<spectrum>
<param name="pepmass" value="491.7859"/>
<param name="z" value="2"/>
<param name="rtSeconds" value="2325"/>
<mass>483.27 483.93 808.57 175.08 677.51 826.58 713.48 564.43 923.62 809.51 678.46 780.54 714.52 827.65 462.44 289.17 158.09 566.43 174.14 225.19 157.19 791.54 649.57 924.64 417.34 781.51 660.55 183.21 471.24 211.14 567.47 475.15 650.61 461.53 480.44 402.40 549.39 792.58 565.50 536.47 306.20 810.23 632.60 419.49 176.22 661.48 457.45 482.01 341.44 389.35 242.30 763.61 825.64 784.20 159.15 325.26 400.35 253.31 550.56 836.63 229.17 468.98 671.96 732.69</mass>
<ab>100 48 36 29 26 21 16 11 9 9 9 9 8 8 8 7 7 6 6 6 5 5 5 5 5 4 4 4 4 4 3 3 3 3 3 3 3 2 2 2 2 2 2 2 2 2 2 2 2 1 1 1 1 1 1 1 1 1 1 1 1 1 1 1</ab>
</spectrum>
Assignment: RLFFLMR 99%
Elemental formula: C47H75N13O8S
Precursor error: -1.0 ppm
Intensity explained: 69%
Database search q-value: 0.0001
Organism: Trypanosoma brucei
Stretches of unproven order: none
Peaks accounted for: 175.08: y1 +R; 306.20: y2 +M; 566.43: y4 +FL; 713.48: y5 +F; 826.58: y6 +L; 417.34: b3 +RLF; 564.43: b4 +F; 677.51: b5 +L; 808.57: b6 +M; 157.19: y1-H2O; 158.09: y1-NH3; 289.17: y2-NH3; 402.40: y3-NH3; 549.39: y4-NH3; 660.55: b5-NH3; 791.54: b6-NH3; 536.47: a4; 649.57: a5; 780.54: a6; 483.27: p-H2O++; 550.56: y4-NH3 M+1; 565.50: b4 M+1; 661.48: b5-NH3 M+1; 678.46: b5 M+1; 714.52: y5 M+1; 792.58: b6-NH3 M+1; 827.65: y6 M+1

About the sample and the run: Derived from Trypanosoma brucei brucei TREU927. Conditions of this sample: strain: TREU927; material: affinity-purified mitoribosomal small subunit assembly intermediate. The peptides result from digestion with trypsin. The instrument in this experiment was LTQ Orbitrap Elite. Low-resolution MS/MS; allow 0.5 m/z on fragment masses.